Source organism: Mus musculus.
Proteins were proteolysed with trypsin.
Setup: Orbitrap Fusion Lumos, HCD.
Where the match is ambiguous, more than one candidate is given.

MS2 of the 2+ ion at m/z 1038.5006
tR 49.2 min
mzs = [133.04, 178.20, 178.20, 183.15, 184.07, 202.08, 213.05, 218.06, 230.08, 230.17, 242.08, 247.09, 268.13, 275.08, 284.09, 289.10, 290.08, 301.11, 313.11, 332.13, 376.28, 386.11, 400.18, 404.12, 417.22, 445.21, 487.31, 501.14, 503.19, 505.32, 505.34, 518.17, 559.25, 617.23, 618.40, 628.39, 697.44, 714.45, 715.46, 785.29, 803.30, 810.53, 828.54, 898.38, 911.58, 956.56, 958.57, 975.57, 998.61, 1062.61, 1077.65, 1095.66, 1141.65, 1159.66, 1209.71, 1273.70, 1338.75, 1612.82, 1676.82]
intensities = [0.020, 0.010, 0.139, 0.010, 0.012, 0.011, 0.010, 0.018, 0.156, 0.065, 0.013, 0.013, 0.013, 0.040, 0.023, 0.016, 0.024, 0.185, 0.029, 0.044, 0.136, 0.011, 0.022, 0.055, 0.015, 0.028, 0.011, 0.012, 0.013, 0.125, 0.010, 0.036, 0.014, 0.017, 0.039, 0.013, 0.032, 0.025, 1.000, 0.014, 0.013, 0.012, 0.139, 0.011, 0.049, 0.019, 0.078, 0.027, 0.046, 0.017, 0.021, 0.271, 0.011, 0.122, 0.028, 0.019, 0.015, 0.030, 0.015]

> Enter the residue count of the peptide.
The peptide has 17 residues.

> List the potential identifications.
- NDAVGGC[+57.0215]ENPSM[+15.9949]IPIEK[+229.1629] - 0.99

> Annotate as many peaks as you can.
- y4, 715.46
- y8-CH4SO, 1095.66
- b3, 301.11
- b2, 230.08
- y5, 828.54
- y1, 376.28
- y2, 505.32
- y8, 1159.66
- intact tag, 230.17
- internal C[+57.0215]EN, 404.12
- y6-CH4SO, 911.58
- y7-CH4SO, 998.61
- internal PSM[+15.9949], 332.13
- internal GGC[+57.0215], 275.08
- y3, 618.40
- y4-H2O, 697.44
- y13-CH4SO, 1612.82
- y9-CH4SO, 1209.71
- internal PSM[+15.9949]I, 445.21
- y6, 975.57
- internal C[+57.0215]E, 290.08
- b3-NH3, 284.09
- b4, 400.18
- imm. C(cam), 133.04
- y9, 1273.70
- internal GC[+57.0215], 218.06
- y7, 1062.61
- y10-CH4SO, 1338.75
- y13, 1676.82
- b8-H2O, 785.29
- b8, 803.30
- y5-H2O, 810.53
- y8-H2O, 1141.65
- y2-H2O, 487.31
- a2, 202.08
- internal C[+57.0215]EN-H2O, 386.11
- b2-NH3, 213.05